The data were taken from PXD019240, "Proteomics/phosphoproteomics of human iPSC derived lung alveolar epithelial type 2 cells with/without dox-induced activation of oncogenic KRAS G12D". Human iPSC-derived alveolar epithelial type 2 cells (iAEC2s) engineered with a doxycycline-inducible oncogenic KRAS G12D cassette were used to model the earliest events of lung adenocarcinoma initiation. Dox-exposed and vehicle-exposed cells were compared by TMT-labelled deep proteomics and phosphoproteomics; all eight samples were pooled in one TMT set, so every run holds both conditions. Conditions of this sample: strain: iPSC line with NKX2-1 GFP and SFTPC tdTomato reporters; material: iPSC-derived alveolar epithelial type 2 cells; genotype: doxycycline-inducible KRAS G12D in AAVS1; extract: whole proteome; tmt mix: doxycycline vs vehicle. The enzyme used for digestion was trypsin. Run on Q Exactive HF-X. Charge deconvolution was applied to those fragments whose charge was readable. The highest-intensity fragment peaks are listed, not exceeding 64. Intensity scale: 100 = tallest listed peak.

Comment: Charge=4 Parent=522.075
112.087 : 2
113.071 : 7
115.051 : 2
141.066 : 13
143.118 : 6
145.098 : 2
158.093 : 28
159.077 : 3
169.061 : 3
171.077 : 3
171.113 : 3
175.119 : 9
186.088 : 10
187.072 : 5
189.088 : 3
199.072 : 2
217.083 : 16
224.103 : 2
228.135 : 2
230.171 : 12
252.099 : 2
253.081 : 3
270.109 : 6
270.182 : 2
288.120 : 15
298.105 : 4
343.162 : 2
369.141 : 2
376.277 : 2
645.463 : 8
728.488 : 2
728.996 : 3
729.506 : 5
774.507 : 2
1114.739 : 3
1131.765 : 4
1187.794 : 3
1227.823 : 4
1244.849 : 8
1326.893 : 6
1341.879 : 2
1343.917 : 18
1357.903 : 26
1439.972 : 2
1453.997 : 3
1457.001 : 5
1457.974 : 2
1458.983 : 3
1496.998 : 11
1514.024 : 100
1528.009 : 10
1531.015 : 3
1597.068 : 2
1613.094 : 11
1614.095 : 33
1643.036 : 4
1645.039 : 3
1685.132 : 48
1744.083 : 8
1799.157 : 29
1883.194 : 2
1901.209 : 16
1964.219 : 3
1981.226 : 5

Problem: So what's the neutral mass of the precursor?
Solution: 2084.271 Da, found by subtracting 1.00728 from the m/z and multiplying the difference by 4.

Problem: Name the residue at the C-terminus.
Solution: R, arginine.

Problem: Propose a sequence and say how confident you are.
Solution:
1. NATDAVGIVLK(+229.16)ELK(+229.16)R (prob. 0.99)

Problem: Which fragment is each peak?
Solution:
112.087: immonium R-NH3
143.118: AV-CO internal
158.093: a(2)+
159.077: DA-CO internal
169.061: b(2)-NH3+
171.113: AV internal
175.119: y(1)+
186.088: b(2)+
187.072: DA internal
189.088: TD-CO internal
199.072: TD-H2O internal
217.083: TD internal
228.135: AVG internal
230.171: cleaved tag
270.109: b(3)-NH3+
270.182: VGI internal
288.120: ATD internal
343.162: DAVG internal
645.463: y(3)+
774.507: y(4)+
1114.739: y(5)-NH3+
1131.765: y(5)+
1227.823: y(6)-NH3+
1244.849: y(6)+
1326.893: y(7)-NH3+
1343.917: y(7)+
1439.972: y(8)-NH3+
1457.001: y(8)+
1496.998: y(9)-NH3+
1514.024: y(9)+
1613.094: y(10)+
1799.157: y(12)+
1883.194: y(13)-NH3+

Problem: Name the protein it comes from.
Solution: Small ribosomal subunit protein mS29 (DAP3, P51398), residues 235 to 249.

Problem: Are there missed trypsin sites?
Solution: 2 left uncut: after K11 and K14.

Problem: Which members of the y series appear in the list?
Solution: y1, y3, y4, y5, y6, y7, y8, y9, y10 and y12.

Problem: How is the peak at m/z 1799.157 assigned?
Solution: The identity of the m/z 1799.157 peak is y(12)+: the last 12 residues (DAVGIVLKELKR), charge 1+.